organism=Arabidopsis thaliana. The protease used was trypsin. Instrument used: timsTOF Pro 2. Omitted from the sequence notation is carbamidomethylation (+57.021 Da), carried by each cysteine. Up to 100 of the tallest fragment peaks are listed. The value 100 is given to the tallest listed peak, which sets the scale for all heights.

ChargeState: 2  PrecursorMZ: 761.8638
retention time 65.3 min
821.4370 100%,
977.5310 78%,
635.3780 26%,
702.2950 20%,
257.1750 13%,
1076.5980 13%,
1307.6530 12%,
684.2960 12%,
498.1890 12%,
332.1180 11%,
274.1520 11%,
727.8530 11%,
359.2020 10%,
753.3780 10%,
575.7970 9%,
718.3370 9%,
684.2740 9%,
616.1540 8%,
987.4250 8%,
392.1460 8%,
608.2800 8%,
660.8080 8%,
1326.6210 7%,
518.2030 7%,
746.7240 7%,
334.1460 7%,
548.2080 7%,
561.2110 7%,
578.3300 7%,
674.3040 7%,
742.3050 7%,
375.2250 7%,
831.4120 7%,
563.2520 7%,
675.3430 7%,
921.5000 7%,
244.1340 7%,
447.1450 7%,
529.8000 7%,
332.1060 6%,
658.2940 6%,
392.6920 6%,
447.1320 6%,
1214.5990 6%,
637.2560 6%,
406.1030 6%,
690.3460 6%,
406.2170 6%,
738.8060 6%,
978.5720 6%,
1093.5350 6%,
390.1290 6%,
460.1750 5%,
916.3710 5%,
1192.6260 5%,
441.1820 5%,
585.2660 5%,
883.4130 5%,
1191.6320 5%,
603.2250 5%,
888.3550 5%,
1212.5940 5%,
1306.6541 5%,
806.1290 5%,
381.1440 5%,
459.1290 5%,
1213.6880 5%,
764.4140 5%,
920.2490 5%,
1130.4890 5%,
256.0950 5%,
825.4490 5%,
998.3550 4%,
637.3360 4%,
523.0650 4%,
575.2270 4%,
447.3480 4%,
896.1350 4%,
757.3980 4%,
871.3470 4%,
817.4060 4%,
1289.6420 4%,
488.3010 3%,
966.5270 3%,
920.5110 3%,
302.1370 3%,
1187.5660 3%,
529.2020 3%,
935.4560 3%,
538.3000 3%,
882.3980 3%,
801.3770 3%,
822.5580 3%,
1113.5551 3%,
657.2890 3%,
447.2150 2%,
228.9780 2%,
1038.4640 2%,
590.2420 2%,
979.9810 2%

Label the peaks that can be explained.
375.23 is y3 | 488.30 is y4 | 635.38 is y5 | 764.41 is y6 | 821.44 is y7 | 920.51 is y8 | 977.53 is y9 | 1076.60 is y10 | 1191.63 is y11 | 1306.65 is y12 | 718.34 is y13 2+ | 332.11 is b3 | 447.13 is b4 | 603.23 is b6 | 702.30 is b7 | 888.36 is b9 | 529.80 is y10-H2O 2+ | 1289.64 is y12-NH3 | 684.27 is b7-H2O | 1130.49 is b11-H2O | 575.23 is a6 | 1192.63 is y11 isotope

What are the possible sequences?
SEDDVGVGEFLDLK, high

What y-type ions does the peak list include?
y3, y4, y5, y6, y7, y8, y9, y10, y11, y12 and y13.

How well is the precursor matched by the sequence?
Since the calculated m/z is 761.8672, the error works out to -4.5 ppm.

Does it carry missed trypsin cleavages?
None were missed.